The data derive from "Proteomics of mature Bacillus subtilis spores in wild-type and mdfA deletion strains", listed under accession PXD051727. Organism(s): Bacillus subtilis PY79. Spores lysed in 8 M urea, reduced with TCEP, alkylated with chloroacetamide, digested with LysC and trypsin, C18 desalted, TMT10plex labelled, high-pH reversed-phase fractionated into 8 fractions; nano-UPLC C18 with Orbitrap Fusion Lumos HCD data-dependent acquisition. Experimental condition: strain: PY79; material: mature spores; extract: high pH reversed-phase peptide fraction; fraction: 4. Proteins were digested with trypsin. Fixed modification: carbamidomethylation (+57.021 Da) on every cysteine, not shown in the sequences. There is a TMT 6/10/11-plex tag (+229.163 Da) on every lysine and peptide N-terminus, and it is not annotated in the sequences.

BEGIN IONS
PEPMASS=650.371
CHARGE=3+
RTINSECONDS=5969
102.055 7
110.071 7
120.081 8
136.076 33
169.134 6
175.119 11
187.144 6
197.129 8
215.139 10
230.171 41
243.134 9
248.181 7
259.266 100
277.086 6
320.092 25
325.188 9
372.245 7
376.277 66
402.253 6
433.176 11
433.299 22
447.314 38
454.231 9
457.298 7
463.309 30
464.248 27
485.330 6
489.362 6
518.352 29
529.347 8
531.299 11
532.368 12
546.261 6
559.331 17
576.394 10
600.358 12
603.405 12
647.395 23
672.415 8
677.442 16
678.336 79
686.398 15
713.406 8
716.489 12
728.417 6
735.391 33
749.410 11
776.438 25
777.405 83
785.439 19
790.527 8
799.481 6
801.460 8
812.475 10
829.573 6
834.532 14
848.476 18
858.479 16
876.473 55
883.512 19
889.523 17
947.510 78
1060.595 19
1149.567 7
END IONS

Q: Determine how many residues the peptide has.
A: 14 residues in total.

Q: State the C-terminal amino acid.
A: The residue is lysine (K).

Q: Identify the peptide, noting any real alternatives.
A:
  TAEM(ox)VVAIIEEAAK (very high)

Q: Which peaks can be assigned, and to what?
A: {"376.277": "y1 +K", "447.314": "y2 +A", "518.352": "y3 +A", "647.395": "y4 +E", "776.438": "y5 +E", "889.523": "y6 +I", "402.253": "b2 +TA", "531.299": "b3 +E", "678.336": "b4 +M(ox)", "777.405": "b5 +V", "876.473": "b6 +V", "947.510": "b7 +A", "1060.595": "b8 +I", "713.406": "b5-64", "812.475": "b6-64", "883.512": "b7-64", "749.410": "a5", "848.476": "a6", "215.139": "int(IE-28)", "243.134": "int(IE)", "277.086": "int(EM(ox))", "102.055": "imm. E", "230.171": "cleaved tag"}